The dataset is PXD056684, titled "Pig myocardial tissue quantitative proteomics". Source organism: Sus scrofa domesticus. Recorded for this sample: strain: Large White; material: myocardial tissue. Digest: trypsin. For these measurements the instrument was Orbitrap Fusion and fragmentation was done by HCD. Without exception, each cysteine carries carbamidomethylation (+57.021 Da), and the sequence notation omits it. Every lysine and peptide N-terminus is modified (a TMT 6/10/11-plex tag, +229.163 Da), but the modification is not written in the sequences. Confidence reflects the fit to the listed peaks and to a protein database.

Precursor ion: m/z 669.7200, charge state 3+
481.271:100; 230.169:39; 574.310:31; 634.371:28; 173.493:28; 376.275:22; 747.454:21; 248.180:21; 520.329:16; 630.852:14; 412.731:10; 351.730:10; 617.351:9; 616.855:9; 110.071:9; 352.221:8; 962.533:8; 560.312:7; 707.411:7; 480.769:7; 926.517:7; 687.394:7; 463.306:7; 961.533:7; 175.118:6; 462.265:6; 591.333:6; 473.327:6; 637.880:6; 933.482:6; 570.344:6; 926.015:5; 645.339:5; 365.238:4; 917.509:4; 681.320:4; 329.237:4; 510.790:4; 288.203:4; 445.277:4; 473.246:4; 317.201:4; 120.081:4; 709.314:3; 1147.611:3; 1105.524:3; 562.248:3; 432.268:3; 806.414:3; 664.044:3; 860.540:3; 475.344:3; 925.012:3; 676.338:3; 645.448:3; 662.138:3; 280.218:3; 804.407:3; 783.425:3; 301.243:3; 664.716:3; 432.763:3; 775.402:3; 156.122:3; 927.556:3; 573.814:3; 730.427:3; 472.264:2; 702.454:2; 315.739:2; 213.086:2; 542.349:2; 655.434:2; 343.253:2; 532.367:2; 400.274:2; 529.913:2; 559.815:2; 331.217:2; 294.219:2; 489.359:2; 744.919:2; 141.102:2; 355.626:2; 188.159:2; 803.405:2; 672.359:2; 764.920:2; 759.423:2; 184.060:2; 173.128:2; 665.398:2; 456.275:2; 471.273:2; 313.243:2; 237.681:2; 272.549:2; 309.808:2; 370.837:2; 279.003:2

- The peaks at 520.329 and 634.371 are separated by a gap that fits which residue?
  The separation is 114.042, consistent with asparagine (N) at residue mass 114.043.

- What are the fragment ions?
  376.275 → y(1) +K
463.306 → y(2) +S
520.329 → y(3) +G
634.371 → y(4) +N
747.454 → y(5) +L
860.540 → y(6) +I
294.219 → b(1)^2 +K
702.454 → b(2) +D
351.730 → b(2)^2
961.533 → b(5) +GSD
481.271 → b(5)^2
1147.611 → b(6) +W
574.310 → b(6)^2
630.852 → b(7)^2 +I
687.394 → b(8)^2 +L
730.427 → y(5)-NH3
472.264 → b(5)-H2O^2
664.044 → precursor-NH3^3
230.169 → cleaved tag
962.533 → b(5) 13C

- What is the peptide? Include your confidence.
  KDGSDWILNGSK
Match confidence: secure, 99%

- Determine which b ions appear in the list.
  b1, b2, b5, b6, b7 and b8.

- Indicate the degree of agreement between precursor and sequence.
  Compared with the calculated m/z (669.7208), the error amounts to -1.2 ppm.